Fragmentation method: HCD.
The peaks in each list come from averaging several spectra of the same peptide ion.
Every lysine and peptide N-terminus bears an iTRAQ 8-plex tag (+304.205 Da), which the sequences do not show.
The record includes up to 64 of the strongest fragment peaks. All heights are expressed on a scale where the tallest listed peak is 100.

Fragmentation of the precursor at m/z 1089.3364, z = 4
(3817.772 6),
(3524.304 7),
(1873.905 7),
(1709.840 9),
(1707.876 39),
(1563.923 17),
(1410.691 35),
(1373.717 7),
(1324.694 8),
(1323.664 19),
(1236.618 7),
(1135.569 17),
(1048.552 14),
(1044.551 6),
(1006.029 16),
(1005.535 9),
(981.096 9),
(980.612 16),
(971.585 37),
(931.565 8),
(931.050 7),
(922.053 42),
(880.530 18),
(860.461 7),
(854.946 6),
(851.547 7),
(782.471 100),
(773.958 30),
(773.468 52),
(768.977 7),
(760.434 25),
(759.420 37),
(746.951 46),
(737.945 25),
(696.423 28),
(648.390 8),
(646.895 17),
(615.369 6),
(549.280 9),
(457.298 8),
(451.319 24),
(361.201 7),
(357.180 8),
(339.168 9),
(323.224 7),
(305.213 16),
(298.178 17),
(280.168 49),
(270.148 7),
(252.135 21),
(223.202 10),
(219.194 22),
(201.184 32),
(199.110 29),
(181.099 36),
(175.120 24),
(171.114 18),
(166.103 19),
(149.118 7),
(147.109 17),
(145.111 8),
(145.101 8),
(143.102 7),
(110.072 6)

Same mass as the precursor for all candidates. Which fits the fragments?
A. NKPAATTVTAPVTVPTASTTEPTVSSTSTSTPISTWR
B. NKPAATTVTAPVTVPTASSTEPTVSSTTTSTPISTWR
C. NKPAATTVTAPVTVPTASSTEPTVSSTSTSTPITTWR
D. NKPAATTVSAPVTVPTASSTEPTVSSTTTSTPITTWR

Option A: NKPAATTVTAPVTVPTASTTEPTVSSTSTSTPISTWR. b and y ions that find a matching peak: 21 for A, 16 for B, 12 for C and 6 for D.

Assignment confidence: very high, 99%
Peak annotations: int PT-CO at 171.114; y1 at 175.120; y2++ at 181.099; int PT at 199.110; int TAP-H2O at 252.135; int TAP at 270.148; int PVT-H2O at 280.168; int PVT at 298.178; intact tag at 305.213; int PTAS at 357.180; y2 at 361.201; y4 at 549.280; b7++ at 646.895; b8++ at 696.423; b9-H2O++ at 737.945; b9++ at 746.951; y6 at 759.420; y6 isotope at 760.434; b10-H2O++ at 773.468; b10-NH3++ at 773.958; b10++ at 782.471; b2 at 851.547; y7 at 860.461; b12++ at 880.530; b13-H2O++ at 922.053; b13++ at 931.050; b3-NH3 at 931.565; b14-H2O++ at 971.585; b14++ at 980.612; y9 at 1048.552; y10 at 1135.569; y11 at 1236.618; y12 at 1323.664; y13 at 1410.691; b10 at 1563.923; y16 at 1707.876